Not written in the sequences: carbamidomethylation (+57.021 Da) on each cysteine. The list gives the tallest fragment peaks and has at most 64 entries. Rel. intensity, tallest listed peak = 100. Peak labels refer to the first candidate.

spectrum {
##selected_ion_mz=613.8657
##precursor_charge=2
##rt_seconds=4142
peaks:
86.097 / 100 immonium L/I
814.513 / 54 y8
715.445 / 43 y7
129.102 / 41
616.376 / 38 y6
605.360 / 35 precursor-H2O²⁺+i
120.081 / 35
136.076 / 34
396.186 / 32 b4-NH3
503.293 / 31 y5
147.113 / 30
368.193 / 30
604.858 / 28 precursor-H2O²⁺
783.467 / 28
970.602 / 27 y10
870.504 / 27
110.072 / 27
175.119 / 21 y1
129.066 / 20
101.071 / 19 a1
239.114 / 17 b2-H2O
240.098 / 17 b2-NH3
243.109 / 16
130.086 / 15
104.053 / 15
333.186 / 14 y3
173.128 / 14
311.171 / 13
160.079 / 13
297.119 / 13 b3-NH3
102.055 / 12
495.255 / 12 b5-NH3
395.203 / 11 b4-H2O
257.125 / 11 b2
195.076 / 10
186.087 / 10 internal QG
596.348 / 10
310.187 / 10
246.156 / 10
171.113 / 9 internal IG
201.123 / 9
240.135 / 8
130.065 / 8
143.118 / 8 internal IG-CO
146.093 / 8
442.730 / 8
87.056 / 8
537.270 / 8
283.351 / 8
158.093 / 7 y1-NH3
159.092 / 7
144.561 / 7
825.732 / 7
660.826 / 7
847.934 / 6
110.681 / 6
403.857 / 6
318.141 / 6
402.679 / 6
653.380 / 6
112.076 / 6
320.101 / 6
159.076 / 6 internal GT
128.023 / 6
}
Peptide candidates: {"QQGVVVIGIGTR": "99%"}
Mods: none; Precursor error: +2.1 ppm; Intensity explained: 50%; Backbone bonds with an ion: 7 of 11; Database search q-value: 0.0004

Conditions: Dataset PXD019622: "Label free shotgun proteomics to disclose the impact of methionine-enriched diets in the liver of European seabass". The sample was taken from Dicentrarchus labrax. Sample details: material: liver; time: 85 days of feeding. Cleaved with trypsin. Mass spectrometer used: Q Exactive.